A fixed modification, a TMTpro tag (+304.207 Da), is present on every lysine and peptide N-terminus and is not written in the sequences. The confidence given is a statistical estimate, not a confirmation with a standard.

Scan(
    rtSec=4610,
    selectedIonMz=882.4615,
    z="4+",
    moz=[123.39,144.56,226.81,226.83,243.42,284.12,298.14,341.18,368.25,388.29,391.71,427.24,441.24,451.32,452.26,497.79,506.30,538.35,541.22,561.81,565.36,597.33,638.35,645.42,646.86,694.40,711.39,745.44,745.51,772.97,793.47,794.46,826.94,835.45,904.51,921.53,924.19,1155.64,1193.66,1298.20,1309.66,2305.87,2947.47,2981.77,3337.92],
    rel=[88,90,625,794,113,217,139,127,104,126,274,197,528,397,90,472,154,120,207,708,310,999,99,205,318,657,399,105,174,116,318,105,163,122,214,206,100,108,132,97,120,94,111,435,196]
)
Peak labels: {"internal GPE": 284.12, "internal PAE": 298.14, "b5++": 391.71, "b6++": 441.24, "y1": 451.32, "y5-H2O++": 452.26, "b7++": 497.79, "internal PAENE": 541.22, "b8++": 561.81, "y2": 565.36, "b9++": 597.33, "b10-NH3++": 638.35, "b10++": 646.86, "y3": 694.40, "b11++": 711.39, "y4": 793.47, "b13++": 835.45, "y5-NH3": 904.51, "y5": 921.53, "b9": 1193.66}
Candidate peptides:
- HGGPEVLQAVEFTPADPAENEIQVENK (99%)
Mods: only the fixed ones; Molecular formula: C143[13C]14H246N36[15N]4O51; Theoretical neutral mass: 3525.8237 Da; Matched intensity: 59%; Measured neutral mass: 3525.817 Da; Residues the ladder does not order: H1-E5, F12-T13, P14-I22

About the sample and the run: Peptides were produced with trypsin as the protease. Acquisition was done on Orbitrap Fusion Lumos.